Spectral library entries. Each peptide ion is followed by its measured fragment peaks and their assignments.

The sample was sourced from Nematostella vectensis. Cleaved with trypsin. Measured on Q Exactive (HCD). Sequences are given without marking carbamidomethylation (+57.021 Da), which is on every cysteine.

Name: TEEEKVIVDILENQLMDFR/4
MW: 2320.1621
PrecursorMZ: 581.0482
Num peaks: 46
169.134 157
173.093 30
175.119 138 y1
178.053 36
183.114 28
184.073 32
185.129 39
197.128 65
199.182 43
201.088 56
201.123 184 int DI-CO
203.102 163 a2
210.026 247
215.140 28 int LE-CO
226.082 132
229.117 46 int DI
231.098 132 b2
243.133 67 int LE
252.914 49
272.123 35
294.024 30
310.210 35
322.187 999 y2
328.185 26 int IVD
337.113 44
338.241 30
408.222 30
437.214 200 y3
451.231 115
466.782 245
522.264 60 b9²⁺
536.311 30
564.318 59
568.254 572 y4
578.804 46 b10²⁺
623.354 64
681.337 367 y5
711.379 64
716.351 43 b6
736.432 269
809.399 53 y6
829.434 61 b7
932.555 175
1043.528 350 b9
1129.557 43
1156.607 199 b10
Certainty: almost certain, 99%